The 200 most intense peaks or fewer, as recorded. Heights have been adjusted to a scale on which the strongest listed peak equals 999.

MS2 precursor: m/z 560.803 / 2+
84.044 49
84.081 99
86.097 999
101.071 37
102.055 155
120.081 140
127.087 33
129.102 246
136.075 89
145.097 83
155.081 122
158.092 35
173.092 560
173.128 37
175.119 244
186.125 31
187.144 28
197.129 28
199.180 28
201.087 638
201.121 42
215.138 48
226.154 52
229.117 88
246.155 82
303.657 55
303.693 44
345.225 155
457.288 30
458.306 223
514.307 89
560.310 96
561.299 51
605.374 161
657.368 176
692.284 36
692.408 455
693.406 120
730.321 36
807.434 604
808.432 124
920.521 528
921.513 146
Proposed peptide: AELDSFIVAR
Estimated probability: 99%
Modifications: none
Elemental formula: C50H81N13O16
Calculated mass: 1119.5924 Da
Share of listed intensity explained: 76%
Bond coverage: 8 of 9
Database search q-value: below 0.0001
Measured neutral mass: 1119.591 Da
Order not shown by the fragments: A1-E2
Identified fragments: 86.10 -> imm. L/I | 201.09 -> b2 | 807.43 -> y7 | 173.09 -> a2 | 920.52 -> y8 | 692.41 -> y6 | 175.12 -> y1 | 458.31 -> y4 | 605.37 -> y5 | 102.06 -> imm. E | 345.23 -> y3 | 120.08 -> imm. F | 808.43 -> y7 iso1 | 693.41 -> y6 iso1 | 229.12 -> LD internal | 246.16 -> y2 | 84.04 -> imm. E-H2O | 201.12 -> LD-CO internal | 158.09 -> y1-NH3

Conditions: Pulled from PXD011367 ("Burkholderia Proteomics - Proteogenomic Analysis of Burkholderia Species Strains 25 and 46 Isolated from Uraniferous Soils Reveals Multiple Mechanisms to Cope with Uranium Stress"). Origin (species): Burkholderia sp. H5.7(2011). The sample: strain: SRS-46; genome: SAMN08567954; material: cells; treatment: untreated (no uranium); dose: 0 µM uranium; time: 1 day; medium: 4 M medium with 0.04% yeast extract. Proteins were digested with trypsin. Acquisition instrument: Q Exactive.